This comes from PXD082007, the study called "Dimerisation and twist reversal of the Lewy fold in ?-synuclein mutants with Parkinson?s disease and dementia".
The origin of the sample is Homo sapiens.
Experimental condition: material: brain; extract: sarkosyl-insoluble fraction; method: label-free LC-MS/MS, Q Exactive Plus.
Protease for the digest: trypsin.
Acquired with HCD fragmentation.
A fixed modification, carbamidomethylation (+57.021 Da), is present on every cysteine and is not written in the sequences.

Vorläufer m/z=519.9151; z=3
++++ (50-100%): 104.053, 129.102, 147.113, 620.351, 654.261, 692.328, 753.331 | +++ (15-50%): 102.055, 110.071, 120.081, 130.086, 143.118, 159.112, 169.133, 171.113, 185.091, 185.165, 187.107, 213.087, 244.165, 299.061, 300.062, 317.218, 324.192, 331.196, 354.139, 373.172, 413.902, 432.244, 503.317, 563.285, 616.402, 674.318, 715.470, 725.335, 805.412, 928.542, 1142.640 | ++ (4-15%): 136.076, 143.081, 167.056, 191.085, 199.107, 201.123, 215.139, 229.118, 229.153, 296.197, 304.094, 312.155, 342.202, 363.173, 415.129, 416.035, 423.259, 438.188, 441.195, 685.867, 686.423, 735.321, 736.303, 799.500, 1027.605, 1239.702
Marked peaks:
102.06 Imm-E
104.05 Imm-M
110.07 Imm-H
129.10 y1-H2O
130.09 y1-NH3
147.11 y1
159.11 y3²⁺
304.09 internal-MN[+0.9840]G
317.22 y3
324.19 internal-VIE-H2O
342.20 internal-VIE
354.14 internal-HTD
432.24 y4
438.19 b3
563.29 y5
654.26 b5
674.32 y6-H2O
692.33 y6
725.34 a6
735.32 b6-H2O
736.30 b6-NH3
753.33 b6
805.41 y7
Putative IDs:
  NWHTDVIEMN[+0.9840]GIK (firm)
Modified residues: deamidation on N10; Formula: C68H104N18O22S; Mass error: -3.8 ppm; Share of listed intensity explained: 47%; Backbone bonds with an ion: 8 of 12; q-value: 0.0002; Protein: Active breakpoint cluster region-related protein (ABR, Q12979); Position in protein: 607-619; Organism: Homo sapiens; Measured neutral mass: 1556.723 Da